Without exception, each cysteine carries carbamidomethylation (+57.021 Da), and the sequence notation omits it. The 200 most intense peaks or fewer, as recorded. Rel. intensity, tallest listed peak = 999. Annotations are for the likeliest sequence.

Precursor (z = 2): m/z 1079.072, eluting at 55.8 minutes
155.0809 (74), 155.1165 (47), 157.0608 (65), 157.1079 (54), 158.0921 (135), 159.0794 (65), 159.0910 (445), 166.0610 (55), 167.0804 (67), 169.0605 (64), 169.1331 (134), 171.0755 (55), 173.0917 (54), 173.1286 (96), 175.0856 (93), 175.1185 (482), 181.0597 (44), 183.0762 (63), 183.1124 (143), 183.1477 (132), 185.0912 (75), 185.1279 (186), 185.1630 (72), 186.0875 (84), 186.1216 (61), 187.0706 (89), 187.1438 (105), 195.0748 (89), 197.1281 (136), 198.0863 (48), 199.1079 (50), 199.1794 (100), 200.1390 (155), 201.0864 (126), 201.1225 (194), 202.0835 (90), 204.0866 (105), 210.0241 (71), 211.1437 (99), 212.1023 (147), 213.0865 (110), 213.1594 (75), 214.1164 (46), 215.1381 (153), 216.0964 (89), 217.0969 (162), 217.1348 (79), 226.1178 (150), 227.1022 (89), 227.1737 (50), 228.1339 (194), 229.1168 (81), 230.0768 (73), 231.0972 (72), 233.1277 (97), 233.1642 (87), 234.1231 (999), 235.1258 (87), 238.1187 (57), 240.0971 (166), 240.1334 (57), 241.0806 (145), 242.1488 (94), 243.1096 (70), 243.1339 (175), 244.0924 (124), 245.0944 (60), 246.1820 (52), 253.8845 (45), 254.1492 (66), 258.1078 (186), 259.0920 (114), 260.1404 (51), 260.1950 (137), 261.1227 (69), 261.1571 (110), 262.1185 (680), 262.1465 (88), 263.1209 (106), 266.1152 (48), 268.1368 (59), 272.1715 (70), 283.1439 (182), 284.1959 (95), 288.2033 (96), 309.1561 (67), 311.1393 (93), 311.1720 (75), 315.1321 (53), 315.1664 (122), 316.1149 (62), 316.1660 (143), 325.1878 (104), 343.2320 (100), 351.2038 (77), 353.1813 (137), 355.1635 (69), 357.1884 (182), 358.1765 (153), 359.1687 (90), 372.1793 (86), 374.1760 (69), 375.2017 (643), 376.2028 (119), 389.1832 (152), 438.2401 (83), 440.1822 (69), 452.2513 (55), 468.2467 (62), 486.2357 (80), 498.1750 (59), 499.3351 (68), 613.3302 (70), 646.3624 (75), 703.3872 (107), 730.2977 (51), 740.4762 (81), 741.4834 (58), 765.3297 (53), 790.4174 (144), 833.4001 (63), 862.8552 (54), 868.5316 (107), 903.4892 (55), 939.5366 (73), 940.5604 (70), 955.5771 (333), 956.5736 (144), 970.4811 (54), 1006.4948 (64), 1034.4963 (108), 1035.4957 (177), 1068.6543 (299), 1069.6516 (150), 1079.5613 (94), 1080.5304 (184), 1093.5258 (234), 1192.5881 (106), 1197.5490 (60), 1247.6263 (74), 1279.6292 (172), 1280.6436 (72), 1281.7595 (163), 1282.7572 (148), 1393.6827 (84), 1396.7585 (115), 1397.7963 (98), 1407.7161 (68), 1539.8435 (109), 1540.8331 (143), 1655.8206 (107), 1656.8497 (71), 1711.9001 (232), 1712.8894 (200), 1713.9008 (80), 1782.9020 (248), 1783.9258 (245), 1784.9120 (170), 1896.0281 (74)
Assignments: 246.1820 [y2], 343.2320 [y3], 499.3351 [y4], 740.4762 [y6], 868.5316 [y7], 955.5771 [y8], 1068.6543 [y9], 1281.7595 [y11], 1711.9001 [y15], 1782.9020 [y16], 1896.0281 [y17], 262.1185 [b2], 375.2017 [b3], 357.1884 [b3-H2O], 358.1765 [b3-NH3], 486.2357 [b5-NH3], 234.1231 [a2], 240.0971 [int(AGE-H2O)], 242.1488 [int(LAG)], 258.1078 [int(AGE)], 316.1149 [int(GEE)], 235.1258 [a2 isotope], 263.1209 [b2 isotope], 376.2028 [b3 isotope], 741.4834 [y6 isotope], 956.5736 [y8 isotope], 1069.6516 [y9 isotope], 1282.7572 [y11 isotope], 1712.8894 [y15 isotope], 1713.9008 [y15 2nd isotope]
Assignment: NFLAGEEDNVISQIQRPVK 0.99
PTMs: none; Theoretical neutral mass: 2156.1226 Da; Residues the ladder does not order: N1-F2, G5-D8, N9-V10, I14-Q15, V18-K19

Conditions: The digestion used trypsin. Peptide fragmentation: HCD.